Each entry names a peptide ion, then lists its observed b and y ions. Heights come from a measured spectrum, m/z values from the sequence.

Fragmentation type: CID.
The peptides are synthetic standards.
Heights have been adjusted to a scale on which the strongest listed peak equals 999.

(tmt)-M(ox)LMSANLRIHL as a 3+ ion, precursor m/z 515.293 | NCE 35
269.16 76 y2
269.68 22 y4²⁺
326.22 43 y5²⁺
377.21 22 b1
382.24 87 y3
383.24 87 y6²⁺
418.76 76 y7²⁺
462.27 652 y8²⁺
490.29 33 b2
538.35 109 y4
581.82 380 b8²⁺
584.34 43 y10²⁺
621.33 380 b3
638.36 999 b9²⁺
651.43 130 y5
706.89 869 b10²⁺
708.36 369 b4
765.47 348 y6
779.40 54 b5
836.51 22 y7
893.44 43 b6
923.54 43 y8

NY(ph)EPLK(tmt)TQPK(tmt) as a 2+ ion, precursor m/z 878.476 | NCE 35
358.08 20 b2
376.28 110 y1
473.33 599 y2
487.12 30 b3
530.35 210 y5²⁺
578.29 10 b7²⁺
584.18 90 b4
586.89 20 y6²⁺
601.39 70 y3
635.42 999 y7²⁺
690.84 190 b9²⁺
697.26 60 b5
699.94 180 y8²⁺
702.43 280 y4
821.45 290 y9²⁺
1054.52 230 b6
1059.69 150 y5
1155.56 20 b7
1172.78 20 y6
1269.83 60 y7
1283.62 220 b8
1380.68 20 b9
1398.87 20 y8

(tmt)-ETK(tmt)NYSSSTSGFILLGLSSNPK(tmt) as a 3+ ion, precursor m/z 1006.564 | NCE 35
359.21 13 b1
376.28 177 y1
460.26 13 b2
473.33 392 y2
547.82 51 b5²⁺
587.37 114 y3
634.85 13 b7²⁺
674.40 215 y4
678.36 13 b8²⁺
728.89 25 b9²⁺
761.44 430 y5
772.40 38 b10²⁺
781.46 13 y13²⁺
800.91 25 b11²⁺
817.52 13 b3
874.52 468 y6
875.50 101 y15²⁺
930.99 354 b13²⁺
931.56 961 b4
962.53 139 y17²⁺
987.53 809 b14²⁺
1044.63 999 y8
1072.59 329 b16²⁺
1094.62 38 b5
1129.13 341 b17²⁺
1157.71 177 y9
1172.64 405 b18²⁺
1181.66 38 b6
1216.16 190 b19²⁺
1270.79 63 y10
1273.18 771 b20²⁺
1321.71 114 b21²⁺
1330.24 25 y21²⁺
1355.72 13 b8
1474.88 13 y12
1543.80 13 b10
1600.82 25 b11
1747.89 13 b12
1837.03 13 y16
1860.97 13 b13

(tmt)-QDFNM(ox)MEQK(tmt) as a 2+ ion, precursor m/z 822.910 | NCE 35
473.26 999 b2
504.33 250 y2
1141.49 250 b7
1172.56 500 y7
1287.59 250 y8

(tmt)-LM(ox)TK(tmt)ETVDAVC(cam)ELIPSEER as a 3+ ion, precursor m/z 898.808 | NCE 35
304.16 100 y2
343.25 30 b1
474.80 20 b4²⁺
490.29 20 b2
520.24 30 y4
539.32 80 b5²⁺
566.77 30 y9²⁺
589.85 100 b6²⁺
591.34 10 b3
616.30 30 y10²⁺
617.29 999 y5
639.38 190 b7²⁺
651.82 20 y11²⁺
696.89 889 b8²⁺
730.37 250 y6
732.41 380 b9²⁺
758.87 20 y13²⁺
781.95 519 b10²⁺
809.39 10 y14²⁺
843.46 220 y7
861.96 110 b11²⁺
873.91 90 y15²⁺
926.48 320 b12²⁺
948.60 10 b4
972.50 130 y8
983.03 839 b13²⁺
1039.57 589 b14²⁺
1052.54 40 y16²⁺
1077.64 10 b5
1103.07 20 y17²⁺
1132.53 410 y9
1176.58 90 y18²⁺
1178.69 20 b6
1196.13 150 b17²⁺
1231.60 160 y10
1260.65 100 b18²⁺
1277.75 20 b7
1302.64 639 y11
1392.78 20 b8
1417.66 120 y12
1516.73 30 y13
1562.89 30 b10
1617.78 50 y14

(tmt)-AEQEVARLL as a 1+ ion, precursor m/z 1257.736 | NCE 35
401.29 20 y3
430.25 120 b2
472.32 30 y4
558.31 190 b3
571.39 270 y5
687.35 649 b4
700.44 50 y6
786.42 599 b5
828.49 889 y7
857.46 519 b6
957.54 70 y8
1013.56 999 b7
1126.64 420 b8

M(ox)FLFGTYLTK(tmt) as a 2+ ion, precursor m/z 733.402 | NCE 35
295.11 204 b2
376.28 999 y1
408.20 636 b3
456.27 363 y6²⁺
477.32 795 y2
529.81 114 y7²⁺
555.26 409 b4
586.35 409 y8²⁺
590.41 818 y3
612.29 272 b5
659.88 386 y9²⁺
713.33 500 b6
753.47 545 y4
854.52 272 y5
876.40 272 b7
911.54 976 y6
989.48 204 b8
1058.61 681 y7
1090.53 250 b9
1171.69 91 y8

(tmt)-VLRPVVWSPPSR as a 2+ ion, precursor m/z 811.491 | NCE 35
329.24 200 b1
359.20 20 y3
414.72 30 y7²⁺
442.32 150 b2
447.31 20 b6²⁺
456.26 230 y4
512.78 20 y9²⁺
540.35 50 b7²⁺
543.29 80 y5
583.87 100 b8²⁺
590.83 20 y10²⁺
598.42 230 b3
632.39 60 b9²⁺
647.37 50 y11²⁺
680.92 50 b10²⁺
695.48 10 b4
724.43 230 b11²⁺
729.37 100 y6
794.54 310 b5
828.44 50 y7
893.61 110 b6
927.50 30 y8
1024.56 999 y9
1079.69 160 b7
1166.72 480 b8
1180.66 10 y10
1263.78 10 b9
1293.74 20 y11
1447.86 210 b11

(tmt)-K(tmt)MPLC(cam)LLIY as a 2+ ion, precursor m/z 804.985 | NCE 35
464.81 20 b4²⁺
544.82 60 b5²⁺
587.43 50 b1
601.36 230 b6²⁺
657.91 999 b7²⁺
714.45 569 b8²⁺
718.47 30 b2
928.61 10 b4
1201.72 20 b6
1314.80 10 b7

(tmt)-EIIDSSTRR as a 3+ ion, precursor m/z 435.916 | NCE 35
175.12 70 y1
260.15 10 y4²⁺
303.67 999 y5²⁺
359.21 30 b1
361.18 10 y6²⁺
472.30 90 b2
474.27 30 y8²⁺
566.31 100 b8²⁺
585.38 40 b3
606.33 10 y5
700.41 450 b4

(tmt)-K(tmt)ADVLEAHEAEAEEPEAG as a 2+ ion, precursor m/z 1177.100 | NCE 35
373.17 20 y4
587.43 30 b1
658.47 20 b2
726.42 130 b9²⁺
761.94 150 b10²⁺
773.49 190 b3
826.46 200 b11²⁺
861.97 140 b12²⁺
872.56 50 b4
902.37 10 y9
926.50 230 b13²⁺
985.64 60 b5
991.02 999 b14²⁺
1031.42 20 y10
1039.54 40 b15²⁺
1104.07 90 b16²⁺
1114.69 180 b6
1139.58 160 b17²⁺
1185.72 100 b7
1239.51 20 y12
1322.78 70 b8
1451.83 70 b9
1522.86 30 b10
1580.71 30 y15
1651.91 30 b11
1722.94 10 b12
1851.99 30 b13
1981.03 30 b14